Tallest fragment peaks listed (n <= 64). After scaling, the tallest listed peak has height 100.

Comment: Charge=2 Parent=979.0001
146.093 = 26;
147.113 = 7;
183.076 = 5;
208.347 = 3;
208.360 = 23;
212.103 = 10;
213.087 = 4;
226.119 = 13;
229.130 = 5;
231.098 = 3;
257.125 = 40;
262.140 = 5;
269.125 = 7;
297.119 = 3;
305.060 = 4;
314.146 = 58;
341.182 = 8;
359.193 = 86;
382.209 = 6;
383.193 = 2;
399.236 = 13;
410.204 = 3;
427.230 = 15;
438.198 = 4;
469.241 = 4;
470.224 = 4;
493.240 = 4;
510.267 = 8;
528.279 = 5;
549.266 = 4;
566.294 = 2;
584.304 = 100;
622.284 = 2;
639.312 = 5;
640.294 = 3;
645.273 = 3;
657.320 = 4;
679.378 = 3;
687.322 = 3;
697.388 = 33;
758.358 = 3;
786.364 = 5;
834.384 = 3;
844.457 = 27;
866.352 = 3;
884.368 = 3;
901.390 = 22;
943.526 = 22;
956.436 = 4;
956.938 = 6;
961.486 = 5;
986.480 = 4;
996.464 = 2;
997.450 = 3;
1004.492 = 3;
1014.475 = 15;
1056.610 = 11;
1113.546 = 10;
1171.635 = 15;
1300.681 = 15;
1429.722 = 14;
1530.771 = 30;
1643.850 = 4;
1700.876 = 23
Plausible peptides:
1. (+57.02)-AQGLTEEDIVFLPQPDK (55%)
Observed mass: 1955.986 Da
Annotation:
147.11 → y1
213.09 → internal-PD
226.12 → internal-PQ
229.13 → a2
231.10 → internal-TE
257.13 → b2
262.14 → y2
297.12 → b3-NH3
314.15 → b3
341.18 → y3-H2O
359.19 → y3
399.24 → a4
410.20 → b4-NH3
427.23 → b4
438.20 → internal-PQPD
469.24 → y4-H2O
470.22 → y4-NH3
510.27 → b5-H2O
528.28 → b5
566.29 → y5-H2O
584.30 → y5
639.31 → b6-H2O
640.29 → b6-NH3
657.32 → b6
679.38 → y6-H2O
697.39 → y6
786.36 → b7
844.46 → y7
884.37 → b8-NH3
901.39 → b8
943.53 → y8
986.48 → a9
996.46 → b9-H2O
997.45 → b9-NH3
1014.48 → b9
1056.61 → y9
1113.55 → b10
1171.64 → y10
1300.68 → y11
1429.72 → y12
1530.77 → y13
1643.85 → y14
1700.88 → y15

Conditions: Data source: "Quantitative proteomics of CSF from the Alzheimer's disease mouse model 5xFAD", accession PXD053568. The sample is from Mus musculus. Sample conditions: material: cerebrospinal fluid. The proteins underwent trypsin digestion. Spectra were acquired by HCD fragmentation; the instrument was Q Exactive HF.